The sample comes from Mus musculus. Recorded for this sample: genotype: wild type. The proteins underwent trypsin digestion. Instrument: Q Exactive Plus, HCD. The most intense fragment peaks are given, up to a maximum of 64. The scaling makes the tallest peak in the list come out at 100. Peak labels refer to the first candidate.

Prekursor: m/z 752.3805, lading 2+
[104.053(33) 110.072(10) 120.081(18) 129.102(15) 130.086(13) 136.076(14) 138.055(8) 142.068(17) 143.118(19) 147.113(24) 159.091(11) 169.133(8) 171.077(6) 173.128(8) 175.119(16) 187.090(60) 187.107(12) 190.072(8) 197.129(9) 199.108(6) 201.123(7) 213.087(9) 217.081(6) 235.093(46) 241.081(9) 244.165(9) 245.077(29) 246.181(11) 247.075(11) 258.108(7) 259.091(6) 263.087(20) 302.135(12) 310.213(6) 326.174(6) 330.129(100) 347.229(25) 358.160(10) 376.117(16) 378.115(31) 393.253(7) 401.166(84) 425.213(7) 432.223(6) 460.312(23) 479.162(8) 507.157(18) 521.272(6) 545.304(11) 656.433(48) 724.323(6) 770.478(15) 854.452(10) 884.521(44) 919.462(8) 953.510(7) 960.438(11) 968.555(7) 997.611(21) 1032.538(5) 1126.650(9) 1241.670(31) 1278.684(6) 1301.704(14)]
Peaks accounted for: 175.119 -> y1 +R | 432.223 -> y3 +QE | 545.304 -> y4 +I | 919.462 -> y7 +M(ox)NI | 1032.538 -> y8 +I | 968.555 -> y8-CH4SO | 187.107 -> a2 | 104.053 -> immonium M
Possible sequences:
* VDQEIM(ox)NIIQER (strong)
Chemical formula: C62H106N18O23S
Calculated mass: 1502.7399 Da
Intensity explained: 9%
Bonds covered: 5 of 11
Protein's organism: Mus musculus
Stretches of unproven order: V1-E4, M6-I8, Q10-E11